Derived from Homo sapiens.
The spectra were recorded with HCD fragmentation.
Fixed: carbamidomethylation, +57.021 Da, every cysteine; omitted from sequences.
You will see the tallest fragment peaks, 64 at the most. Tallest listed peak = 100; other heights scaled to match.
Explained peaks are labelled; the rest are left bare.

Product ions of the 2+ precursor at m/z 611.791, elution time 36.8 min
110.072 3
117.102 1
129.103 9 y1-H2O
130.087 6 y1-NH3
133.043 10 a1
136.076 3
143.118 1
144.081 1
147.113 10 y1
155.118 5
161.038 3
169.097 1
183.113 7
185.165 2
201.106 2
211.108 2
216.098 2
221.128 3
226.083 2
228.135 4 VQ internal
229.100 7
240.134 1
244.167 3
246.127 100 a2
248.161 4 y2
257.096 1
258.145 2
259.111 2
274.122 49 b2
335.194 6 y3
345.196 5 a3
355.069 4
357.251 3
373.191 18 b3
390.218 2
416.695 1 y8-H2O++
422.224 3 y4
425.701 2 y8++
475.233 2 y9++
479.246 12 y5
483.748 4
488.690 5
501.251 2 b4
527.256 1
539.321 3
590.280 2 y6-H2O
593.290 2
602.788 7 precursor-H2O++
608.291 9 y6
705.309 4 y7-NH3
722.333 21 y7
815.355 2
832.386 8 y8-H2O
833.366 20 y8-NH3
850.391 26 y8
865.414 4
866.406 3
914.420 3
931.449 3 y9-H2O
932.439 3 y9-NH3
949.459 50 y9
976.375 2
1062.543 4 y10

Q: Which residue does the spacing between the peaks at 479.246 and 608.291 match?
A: gap=129.045; residue=glutamate (E); residue mass=129.043

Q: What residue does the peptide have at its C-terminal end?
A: K (lysine).

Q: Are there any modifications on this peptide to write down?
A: No, there is none to report.

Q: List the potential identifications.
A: CLVQNEGSSTK (confidence 0.99)

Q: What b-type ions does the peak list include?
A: b2, b3 and b4.

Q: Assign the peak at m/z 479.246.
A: The ion observed at m/z 479.246 is y5. It represents the last 5 residues (GSSTK), charge 1+.